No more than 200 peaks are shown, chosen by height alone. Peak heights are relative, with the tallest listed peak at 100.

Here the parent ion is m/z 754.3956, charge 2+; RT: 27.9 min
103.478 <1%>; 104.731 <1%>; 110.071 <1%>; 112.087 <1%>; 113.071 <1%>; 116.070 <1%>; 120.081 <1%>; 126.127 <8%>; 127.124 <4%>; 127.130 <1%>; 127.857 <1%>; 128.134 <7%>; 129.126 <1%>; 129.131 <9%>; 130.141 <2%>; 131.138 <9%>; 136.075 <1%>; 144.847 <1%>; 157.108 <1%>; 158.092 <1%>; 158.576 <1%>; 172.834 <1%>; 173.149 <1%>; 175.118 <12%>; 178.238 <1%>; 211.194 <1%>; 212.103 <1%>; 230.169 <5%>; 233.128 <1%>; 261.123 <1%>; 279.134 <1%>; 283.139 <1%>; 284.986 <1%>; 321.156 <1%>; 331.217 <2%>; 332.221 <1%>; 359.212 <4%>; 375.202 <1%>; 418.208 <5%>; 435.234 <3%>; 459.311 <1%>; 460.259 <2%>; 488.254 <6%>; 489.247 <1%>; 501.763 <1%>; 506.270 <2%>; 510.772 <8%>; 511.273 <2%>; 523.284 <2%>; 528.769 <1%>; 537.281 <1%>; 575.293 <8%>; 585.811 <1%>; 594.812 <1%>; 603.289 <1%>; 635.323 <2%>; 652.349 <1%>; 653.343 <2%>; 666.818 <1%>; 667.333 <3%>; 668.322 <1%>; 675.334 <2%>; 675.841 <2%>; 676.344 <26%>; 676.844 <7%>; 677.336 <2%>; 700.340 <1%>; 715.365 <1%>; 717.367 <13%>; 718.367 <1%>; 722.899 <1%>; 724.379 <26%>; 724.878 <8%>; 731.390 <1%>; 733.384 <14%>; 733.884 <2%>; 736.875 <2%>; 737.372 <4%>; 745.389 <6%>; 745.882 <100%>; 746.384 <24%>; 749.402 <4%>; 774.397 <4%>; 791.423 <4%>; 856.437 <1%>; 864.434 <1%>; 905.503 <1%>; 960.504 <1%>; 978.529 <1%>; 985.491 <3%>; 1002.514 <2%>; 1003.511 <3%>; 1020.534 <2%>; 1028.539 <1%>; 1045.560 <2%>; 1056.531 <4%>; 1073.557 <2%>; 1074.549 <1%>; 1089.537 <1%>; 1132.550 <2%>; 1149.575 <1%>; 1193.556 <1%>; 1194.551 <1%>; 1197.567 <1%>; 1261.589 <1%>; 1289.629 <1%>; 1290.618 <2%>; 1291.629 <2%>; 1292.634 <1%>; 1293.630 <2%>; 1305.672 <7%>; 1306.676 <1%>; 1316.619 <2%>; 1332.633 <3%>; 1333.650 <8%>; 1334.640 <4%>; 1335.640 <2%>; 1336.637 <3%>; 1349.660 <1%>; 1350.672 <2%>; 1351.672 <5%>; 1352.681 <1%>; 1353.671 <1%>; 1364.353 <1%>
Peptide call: (+229.16)-EEFRPNAPYR
Estimated probability: 99%
Modified residues: a TMT 6/10/11-plex tag on the N-terminus; Chemical formula: C65[13C]4H103N18[15N]O19; Theoretical neutral mass: 1506.7782 Da; Precursor mass error: -1.0 ppm; Bond coverage: 8 of 9; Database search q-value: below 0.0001; From protein: 4-aminobutyrate aminotransferase, mitochondrial (ABAT, A0ABI7WPM3); Taxon: Felis catus; Precursor neutral mass: 1506.777 Da; Order not shown by the fragments: P5-N6
Interpreted peaks:
mz,ion
112.087,imm. R-NH3
120.081,imm. F
126.127,reporter ion
127.124,reporter ion
127.130,reporter ion
128.134,reporter ion
129.126,reporter ion
129.131,reporter ion
130.141,reporter ion
131.138,reporter ion
136.075,imm. Y
157.108,y1-H2O
158.092,y1-NH3
175.118,y1
212.103,int. PN
230.169,intact tag
233.128,int. PY-CO
261.123,int. PY
283.139,int. PNA
321.156,y2-NH3
331.217,a1
332.221,a1 M+1
359.212,b1
418.208,y3-NH3
435.234,y3
460.259,a2
488.254,b2
489.247,y4-NH3
501.763,b6²⁺
506.270,y4
510.772,y8²⁺
511.273,y8²⁺ M+1
528.769,b7-NH3²⁺
537.281,b7²⁺
575.293,y9²⁺
585.811,b8²⁺
603.289,y5-NH3
635.323,b3
667.333,b9²⁺
700.340,y6-NH3
717.367,y6
718.367,y6 M+1
745.389,parent-H2O²⁺
745.882,parent-NH3²⁺
746.384,parent-NH3²⁺ M+1
774.397,b4-NH3
791.423,b4
856.437,y7-NH3
985.491,b6-NH3
1002.514,b6
1003.511,y8-NH3
1020.534,y8
1045.560,a7
1056.531,b7-NH3
1073.557,b7
1132.550,y9-NH3
1149.575,y9

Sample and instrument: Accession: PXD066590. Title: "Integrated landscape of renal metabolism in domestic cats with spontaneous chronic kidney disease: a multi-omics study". Organism(s): Felis catus. Sample conditions: material: kidney cortex. The peptides result from digestion with trypsin. Instrument = Orbitrap Fusion Lumos.